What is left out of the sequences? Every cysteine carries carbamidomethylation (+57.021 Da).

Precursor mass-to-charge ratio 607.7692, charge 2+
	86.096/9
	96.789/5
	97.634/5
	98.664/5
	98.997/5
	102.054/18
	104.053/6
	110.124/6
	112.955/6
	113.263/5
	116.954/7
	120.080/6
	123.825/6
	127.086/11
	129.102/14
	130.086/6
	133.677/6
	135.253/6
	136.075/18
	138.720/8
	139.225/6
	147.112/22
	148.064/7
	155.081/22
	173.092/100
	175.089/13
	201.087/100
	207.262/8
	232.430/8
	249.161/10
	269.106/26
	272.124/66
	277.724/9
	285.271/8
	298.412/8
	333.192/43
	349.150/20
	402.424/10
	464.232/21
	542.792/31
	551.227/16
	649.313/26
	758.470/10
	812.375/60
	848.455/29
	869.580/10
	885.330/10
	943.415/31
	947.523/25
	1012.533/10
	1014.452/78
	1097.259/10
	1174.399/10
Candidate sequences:
1) AEAMYNAMWK 0.99
Chemical formula: C54H79N13O15S2
Monoisotopic mass: 1213.5260 Da
Error: -1.8 ppm
Share of listed intensity explained: 62%
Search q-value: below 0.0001
Residues the ladder does not order: A1-E2, N6-A7
Peak labels:
147.112	y1+
333.192	y2+
464.232	y3+
649.313	y5+
812.375	y6+
943.415	y7+
1014.452	y8+
201.087	b2+
272.124	b3+
129.102	y1-H2O+
130.086	y1-NH3+
173.092	a2+
349.150	internal YNA
102.054	Imm-E
104.053	Imm-M
136.075	Imm-Y

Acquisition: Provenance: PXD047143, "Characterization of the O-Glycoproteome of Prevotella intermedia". The origin of the sample is Prevotella intermedia ATCC 25611 = DSM 20706. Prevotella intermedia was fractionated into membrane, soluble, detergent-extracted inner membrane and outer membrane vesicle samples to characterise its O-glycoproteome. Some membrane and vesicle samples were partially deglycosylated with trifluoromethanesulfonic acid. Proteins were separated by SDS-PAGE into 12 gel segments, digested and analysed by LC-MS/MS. Conditions of this sample: strain: ATCC 25611. Proteins were proteolysed with trypsin. Instrument | Orbitrap Fusion Lumos.